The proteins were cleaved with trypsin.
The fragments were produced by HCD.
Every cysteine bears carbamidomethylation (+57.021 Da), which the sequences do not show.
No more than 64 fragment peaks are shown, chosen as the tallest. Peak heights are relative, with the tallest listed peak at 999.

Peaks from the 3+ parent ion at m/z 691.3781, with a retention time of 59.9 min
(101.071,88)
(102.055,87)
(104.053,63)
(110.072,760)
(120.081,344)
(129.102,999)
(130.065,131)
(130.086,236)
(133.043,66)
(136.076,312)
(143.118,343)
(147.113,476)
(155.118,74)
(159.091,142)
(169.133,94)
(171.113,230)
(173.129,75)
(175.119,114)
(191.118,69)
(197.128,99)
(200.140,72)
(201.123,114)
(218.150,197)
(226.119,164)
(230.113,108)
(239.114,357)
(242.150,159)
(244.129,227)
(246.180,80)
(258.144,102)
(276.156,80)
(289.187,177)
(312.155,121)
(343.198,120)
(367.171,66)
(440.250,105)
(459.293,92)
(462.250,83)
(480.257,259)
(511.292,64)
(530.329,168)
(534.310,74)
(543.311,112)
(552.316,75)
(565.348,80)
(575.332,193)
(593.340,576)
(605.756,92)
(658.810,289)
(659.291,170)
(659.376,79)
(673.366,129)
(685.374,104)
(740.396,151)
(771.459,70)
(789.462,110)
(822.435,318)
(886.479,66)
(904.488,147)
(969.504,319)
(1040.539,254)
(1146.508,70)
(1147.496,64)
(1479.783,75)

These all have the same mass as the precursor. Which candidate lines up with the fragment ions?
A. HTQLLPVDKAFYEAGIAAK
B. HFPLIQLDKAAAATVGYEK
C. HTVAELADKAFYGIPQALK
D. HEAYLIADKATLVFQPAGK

Option: A; peptide: HTQLLPVDKAFYEAGIAAK. Matched fragment ions of the b and y series: 18 for A, 2 for B, 3 for C and 2 for D.

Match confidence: secure, 99%
What each peak is: 147.113 -> y1, 218.150 -> y2, 289.187 -> y3, 459.293 -> y5, 530.329 -> y6, 659.376 -> y7, 822.435 -> y8, 969.504 -> y9, 1040.539 -> y10, 1479.783 -> y14, 740.396 -> y14 2+, 239.114 -> b2, 367.171 -> b3, 480.257 -> b4, 593.340 -> b5, 789.462 -> b7, 904.488 -> b8, 552.316 -> b10 2+, 129.102 -> y1-H2O, 130.086 -> y1-NH3, 200.140 -> y2-H2O, 201.123 -> y2-NH3, 462.250 -> b4-H2O, 575.332 -> b5-H2O, 673.366 -> b6-NH3, 886.479 -> b8-H2O, 543.311 -> b10-H2O 2+, 565.348 -> a5, 685.374 -> precursor-H2O 3+, 143.118 -> int. GI-CO, 169.133 -> int. PV-CO, 171.113 -> int. GI, 197.128 -> int. PV, 230.113 -> int. TQ, 242.150 -> int. QL, 244.129 -> int. DK, 312.155 -> int. PVD, 343.198 -> int. TQL, 440.250 -> int. PVDK, 101.071 -> imm. Q, 102.055 -> imm. E, 110.072 -> imm. H, 120.081 -> imm. F, 136.076 -> imm. Y